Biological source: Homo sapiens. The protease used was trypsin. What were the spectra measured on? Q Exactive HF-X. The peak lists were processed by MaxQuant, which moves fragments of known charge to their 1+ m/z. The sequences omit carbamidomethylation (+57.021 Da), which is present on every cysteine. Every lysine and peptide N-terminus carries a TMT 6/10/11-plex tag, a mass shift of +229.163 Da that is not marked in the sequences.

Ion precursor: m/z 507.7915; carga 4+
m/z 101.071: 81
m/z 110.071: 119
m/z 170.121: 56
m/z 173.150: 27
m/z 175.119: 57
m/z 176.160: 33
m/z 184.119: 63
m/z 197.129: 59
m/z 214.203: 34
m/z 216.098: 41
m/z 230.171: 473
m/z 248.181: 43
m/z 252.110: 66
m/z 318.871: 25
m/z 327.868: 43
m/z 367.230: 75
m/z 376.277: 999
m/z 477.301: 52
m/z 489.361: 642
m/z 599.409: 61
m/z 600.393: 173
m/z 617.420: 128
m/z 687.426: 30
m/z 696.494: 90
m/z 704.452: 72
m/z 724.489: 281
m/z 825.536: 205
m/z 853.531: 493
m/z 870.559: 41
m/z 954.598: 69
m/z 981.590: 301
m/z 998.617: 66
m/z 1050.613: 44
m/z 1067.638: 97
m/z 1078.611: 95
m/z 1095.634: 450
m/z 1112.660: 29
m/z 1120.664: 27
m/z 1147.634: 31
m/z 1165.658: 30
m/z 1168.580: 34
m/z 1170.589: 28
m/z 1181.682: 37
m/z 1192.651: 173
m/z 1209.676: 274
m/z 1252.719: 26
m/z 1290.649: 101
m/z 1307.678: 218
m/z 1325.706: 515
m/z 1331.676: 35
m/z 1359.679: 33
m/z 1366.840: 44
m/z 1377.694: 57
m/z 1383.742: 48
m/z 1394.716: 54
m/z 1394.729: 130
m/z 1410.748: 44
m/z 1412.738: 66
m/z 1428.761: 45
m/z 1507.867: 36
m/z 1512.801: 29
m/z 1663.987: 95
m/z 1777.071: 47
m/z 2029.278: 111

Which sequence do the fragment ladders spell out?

The precursor's neutral mass is 2027.137 Da, given m/z 507.7915 and charge 4+.

y ladder from the C-terminus, baseline water + proton = 19.018:
y1 376.277: +357.259 = K(+229.16)
y2 489.361: +113.084 = L/I
y3 617.420: +128.059 = Q
y4 704.452: +87.032 = S
Remaining mass between the last y ion and MH+: 1323.69 = residues not identified by this step

b fragments, read from the N-terminus, starting with one proton (1.007):
b1 367.230: +366.223 = H with the terminal +229.16
b2 724.489: +357.259 = K(+229.16)
b3 853.531: +129.042 = E
b4 981.590: +128.059 = Q
b5 1095.634: +114.044 = N
b6 1209.676: +114.042 = N

The complement of y 704.452 lies 115.02 from b 1209.676: D

The match is HKEQNNDSQLK (calculated mass 2027.137 Da). The steps do not tell L from I, so the letters chosen there are not shown by the ladders.

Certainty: confident, 99%
Fragment assignments: y1+ 376.277 | y2+ 489.361 | y3+ 617.420 | y4+ 704.452 | b1+ 367.230 | b1++ 184.119 | b2+ 724.489 | b3+ 853.531 | b4+ 981.590 | b4+++ 327.868 | b5+ 1095.634 | b6+ 1209.676 | y3-H2O+ 599.409 | y3-NH3+ 600.393 | y4-NH3+ 687.426 | b5-NH3+ 1078.611 | b6-NH3+ 1192.651 | b7-NH3+ 1307.678 | b8-NH3+ 1394.716 | a2+ 696.494 | a3+ 825.536 | a5+ 1067.638 | a6+ 1181.682 | internal SQ 216.098 | immonium Q 101.071 | immonium H 110.071 | intact tag 230.171